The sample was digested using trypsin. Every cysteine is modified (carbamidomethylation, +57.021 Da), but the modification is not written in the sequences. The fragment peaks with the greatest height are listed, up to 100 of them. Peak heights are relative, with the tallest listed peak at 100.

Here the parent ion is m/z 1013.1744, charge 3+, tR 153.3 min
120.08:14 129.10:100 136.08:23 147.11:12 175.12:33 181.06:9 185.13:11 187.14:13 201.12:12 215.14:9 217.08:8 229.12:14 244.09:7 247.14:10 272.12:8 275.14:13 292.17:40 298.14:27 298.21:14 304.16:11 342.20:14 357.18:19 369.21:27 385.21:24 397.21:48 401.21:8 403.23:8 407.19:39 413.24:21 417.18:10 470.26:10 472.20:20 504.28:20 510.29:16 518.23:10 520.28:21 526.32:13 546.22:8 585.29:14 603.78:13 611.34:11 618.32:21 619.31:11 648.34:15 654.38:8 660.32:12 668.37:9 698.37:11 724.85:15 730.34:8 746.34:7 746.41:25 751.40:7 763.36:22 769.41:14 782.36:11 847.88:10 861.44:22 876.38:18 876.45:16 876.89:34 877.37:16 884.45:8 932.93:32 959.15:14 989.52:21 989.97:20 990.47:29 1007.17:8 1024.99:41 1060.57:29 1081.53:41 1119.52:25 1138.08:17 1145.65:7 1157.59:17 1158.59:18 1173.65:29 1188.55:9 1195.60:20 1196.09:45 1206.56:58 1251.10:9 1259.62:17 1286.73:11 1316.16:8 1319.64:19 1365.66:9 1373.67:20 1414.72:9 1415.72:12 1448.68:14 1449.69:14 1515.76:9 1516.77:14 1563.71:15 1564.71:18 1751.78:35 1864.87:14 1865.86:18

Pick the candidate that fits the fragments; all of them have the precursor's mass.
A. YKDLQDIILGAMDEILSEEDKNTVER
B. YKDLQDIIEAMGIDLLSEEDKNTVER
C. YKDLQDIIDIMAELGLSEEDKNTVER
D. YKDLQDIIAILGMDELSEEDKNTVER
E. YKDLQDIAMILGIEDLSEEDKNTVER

D: YKDLQDIIAILGMDELSEEDKNTVER. The b and y ion matches total 27 for A, 27 for B, 27 for C, 39 for D and 27 for E.

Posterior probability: 99%
Fragment assignments: imm Y (136.08) | y1 (175.12) | internal-IA (185.13) | internal-LS (201.12) | internal-SE (217.08) | internal-DL (229.12) | internal-QD (244.09) | b2-NH3 (275.14) | b2 (292.17) | internal-IIA (298.21) | y2 (304.16) | internal-DII (342.20) | internal-DLQ (357.18) | y3 (403.23) | b3 (407.19) | internal-DIIA (413.24) | internal-LGMD (417.18) | internal-LQDI (470.26) | internal-DLQD (472.20) | y4 (504.28) | b4 (520.28) | y10²⁺ (603.78) | y5 (618.32) | b5 (648.34) | y11²⁺ (660.32) | y12²⁺ (724.85) | b6-NH3 (746.34) | y6 (746.41) | b6 (763.36) | y13²⁺ (782.36) | y14²⁺ (847.88) | y7 (861.44) | y15²⁺ (876.38) | b7 (876.45) | y15²⁺ M+1 (876.89) | y16²⁺ (932.93) | b8 (989.52) | y8 (990.47) | precursor-H2O³⁺ (1007.17) | y18²⁺ (1024.99) | b9 (1060.57) | y19²⁺ (1081.53) | y9 (1119.52) | y20²⁺ (1138.08) | a10 (1145.65) | b10 (1173.65) | y10-H2O (1188.55) | y21²⁺ (1195.60) | y21²⁺ M+1 (1196.09) | y10 (1206.56) | y22-NH3²⁺ (1251.10) | y22²⁺ (1259.62) | b11 (1286.73) | y23²⁺ (1316.16) | y11 (1319.64) | y24²⁺ (1373.67) | y12 (1448.68) | y12 M+1 (1449.69) | y13 (1563.71) | y13 M+1 (1564.71) | y15 (1751.78) | y16 (1864.87) | y16 M+1 (1865.86)